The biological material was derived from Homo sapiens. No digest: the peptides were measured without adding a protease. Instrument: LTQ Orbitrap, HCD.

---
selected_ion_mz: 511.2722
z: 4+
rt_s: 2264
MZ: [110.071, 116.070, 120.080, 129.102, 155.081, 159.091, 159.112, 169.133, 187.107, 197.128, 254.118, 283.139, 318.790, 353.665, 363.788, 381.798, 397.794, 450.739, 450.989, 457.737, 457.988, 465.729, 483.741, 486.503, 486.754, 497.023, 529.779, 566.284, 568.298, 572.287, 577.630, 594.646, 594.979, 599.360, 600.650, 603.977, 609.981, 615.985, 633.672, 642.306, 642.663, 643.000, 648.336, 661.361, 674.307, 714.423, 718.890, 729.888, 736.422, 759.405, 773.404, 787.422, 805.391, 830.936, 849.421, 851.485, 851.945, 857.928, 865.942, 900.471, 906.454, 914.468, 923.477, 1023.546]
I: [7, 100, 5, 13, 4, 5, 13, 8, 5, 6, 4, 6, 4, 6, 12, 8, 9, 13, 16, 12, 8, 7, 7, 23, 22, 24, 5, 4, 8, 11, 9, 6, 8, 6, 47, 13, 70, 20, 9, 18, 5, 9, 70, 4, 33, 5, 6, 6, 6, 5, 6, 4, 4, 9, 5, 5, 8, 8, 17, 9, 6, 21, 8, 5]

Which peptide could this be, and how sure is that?
VPGQSHAQVTWHKRGGSLP (confident)

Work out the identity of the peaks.
y1 116.070 | y7 714.423 | y8 851.485 | y13(2+) 718.890 | y14(2+) 787.422 | y15(2+) 830.936 | y17(2+) 923.477 | y17(3+) 615.985 | y18(3+) 648.336 | y18(4+) 486.503 | b2 197.128 | b8 805.391 | b18(3+) 643.000 | y17-H2O(2+) 914.468 | a2 169.133 | int(PGQ) 283.139 | immonium H 110.071 | immonium W 159.091 | y18(4+)+i 486.754